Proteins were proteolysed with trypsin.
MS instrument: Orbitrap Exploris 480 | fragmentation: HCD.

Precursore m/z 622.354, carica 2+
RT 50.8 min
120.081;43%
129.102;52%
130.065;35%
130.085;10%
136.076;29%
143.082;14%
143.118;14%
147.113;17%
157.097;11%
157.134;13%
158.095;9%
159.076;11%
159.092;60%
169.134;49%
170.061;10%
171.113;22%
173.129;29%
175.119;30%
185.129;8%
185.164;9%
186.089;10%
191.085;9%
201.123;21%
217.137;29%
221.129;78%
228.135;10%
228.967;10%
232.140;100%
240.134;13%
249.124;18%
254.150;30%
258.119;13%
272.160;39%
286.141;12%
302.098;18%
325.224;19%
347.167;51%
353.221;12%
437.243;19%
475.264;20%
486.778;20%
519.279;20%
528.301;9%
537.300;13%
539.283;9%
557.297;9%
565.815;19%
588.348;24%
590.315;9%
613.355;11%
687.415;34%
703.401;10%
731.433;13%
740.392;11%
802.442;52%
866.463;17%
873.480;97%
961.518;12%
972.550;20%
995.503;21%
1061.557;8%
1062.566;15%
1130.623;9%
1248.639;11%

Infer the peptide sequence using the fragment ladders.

Taking the precursor at m/z 622.354 with its charge of 2+, we get a neutral mass of 1242.693 Da.

Take water plus a proton (19.018) as the start and read the y series from the C-terminus:
y1 175.119: +156.101 = R
y2 232.140: +57.021 = G
y3 347.167: +115.027 = D
y4 475.264: +128.097 = K
y5 588.348: +113.084 = L/I
y6 687.415: +99.067 = V
y7 802.442: +115.027 = D
y8 873.480: +71.038 = A
y9 972.550: +99.070 = V
y11 1130.623: +158.073 = maybe A + S, or G + T; order not shown
Remainder from the last y ion to MH+: 113.08 = L/I

b ions read from the N-terminal end; the starting point is a proton (1.007):
b2 171.113: +170.106 = maybe A + V, or G + L/I; order not shown
b3 272.160: +101.047 = T
b 557.297: +285.137 = maybe E + R, or V + W; order not shown

Between the cleavages of b 171.113 and y 1130.623, by the precursor mass: 57.03 = G

Peptide match LGTVADVIKDGR; calc. mass 1242.693 Da. Telling L from I takes more than these masses.

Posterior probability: 0.99
Annotation: 143.118 (a(2)+), 158.095 (y(1)-NH3+), 159.076 (GT internal), 171.113 (b(2)+), 173.129 (TV-CO internal), 175.119 (y(1)+), 201.123 (TV internal), 232.140 (y(2)+), 254.150 (b(3)-H2O+), 272.160 (b(3)+), 286.141 (VAD internal), 347.167 (y(3)+), 353.221 (b(4)-H2O+), 437.243 (y(8)++), 475.264 (y(4)+), 486.778 (y(9)++), 528.301 (y(10)-H2O++), 537.300 (y(10)++), 539.283 (b(6)-H2O+), 557.297 (b(6)+), 565.815 (y(11)++), 588.348 (y(5)+), 613.355 (prec-H2O++), 687.415 (y(6)+), 802.442 (y(7)+), 873.480 (y(8)+), 972.550 (y(9)+), 1130.623 (y(11)+)